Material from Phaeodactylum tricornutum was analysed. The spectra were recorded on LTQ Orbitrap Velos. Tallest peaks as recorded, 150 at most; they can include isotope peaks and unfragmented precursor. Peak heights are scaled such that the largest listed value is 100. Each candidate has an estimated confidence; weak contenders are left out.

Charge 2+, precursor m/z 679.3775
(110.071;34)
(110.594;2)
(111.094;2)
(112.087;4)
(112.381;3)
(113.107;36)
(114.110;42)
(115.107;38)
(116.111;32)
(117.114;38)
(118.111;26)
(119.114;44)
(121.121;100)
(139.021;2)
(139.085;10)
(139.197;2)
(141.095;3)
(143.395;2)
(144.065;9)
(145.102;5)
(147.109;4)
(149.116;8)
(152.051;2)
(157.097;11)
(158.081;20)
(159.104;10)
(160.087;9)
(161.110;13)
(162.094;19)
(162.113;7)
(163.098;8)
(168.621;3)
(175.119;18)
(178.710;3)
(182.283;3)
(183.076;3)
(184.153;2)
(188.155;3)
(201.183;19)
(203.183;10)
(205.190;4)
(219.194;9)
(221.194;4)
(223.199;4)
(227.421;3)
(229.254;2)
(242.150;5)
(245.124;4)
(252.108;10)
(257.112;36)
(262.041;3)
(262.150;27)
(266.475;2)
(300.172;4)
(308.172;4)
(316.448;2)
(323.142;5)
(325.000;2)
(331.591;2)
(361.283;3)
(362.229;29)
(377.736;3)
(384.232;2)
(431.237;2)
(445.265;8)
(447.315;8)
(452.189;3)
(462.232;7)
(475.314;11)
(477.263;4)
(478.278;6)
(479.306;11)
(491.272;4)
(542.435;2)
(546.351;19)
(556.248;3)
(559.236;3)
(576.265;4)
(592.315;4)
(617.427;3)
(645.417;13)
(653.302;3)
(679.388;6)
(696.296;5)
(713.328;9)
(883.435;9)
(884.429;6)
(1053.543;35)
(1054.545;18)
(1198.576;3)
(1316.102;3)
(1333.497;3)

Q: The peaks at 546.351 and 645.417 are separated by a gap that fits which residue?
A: The distance between the peaks is 99.066, which fits the residue mass of valine (V), 99.068.

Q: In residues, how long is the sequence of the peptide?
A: Residue count: 10.

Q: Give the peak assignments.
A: 175.119 -> y(1) | 262.150 -> y(2) | 462.232 -> y(4) | 576.265 -> y(5) | 713.328 -> y(6) | 883.435 -> y(8) | 362.229 -> b(1) | 475.314 -> b(2) | 546.351 -> b(3) | 645.417 -> b(4) | 592.315 -> b(9)^2 | 245.124 -> y(2)-17 | 559.236 -> y(5)-17 | 696.296 -> y(6)-17 | 447.315 -> a(2) | 617.427 -> a(4) | 308.172 -> internal AVH | 323.142 -> internal HNA | 452.189 -> internal HNAE | 110.071 -> imm(H) | 112.087 -> imm(R-17) | 113.107 -> tag reporter | 114.110 -> tag reporter | 115.107 -> tag reporter | 116.111 -> tag reporter | 117.114 -> tag reporter | 118.111 -> tag reporter | 119.114 -> tag reporter | 121.121 -> tag reporter | 884.429 -> y(8) iso1

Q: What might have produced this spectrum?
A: [+304.2054]-GIAVHNAESR
Confidence: very high
Other contenders: none

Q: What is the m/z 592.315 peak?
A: m/z 592.315 is b(9)^2: the first 9 residues (GIAVHNAES), charge 2+.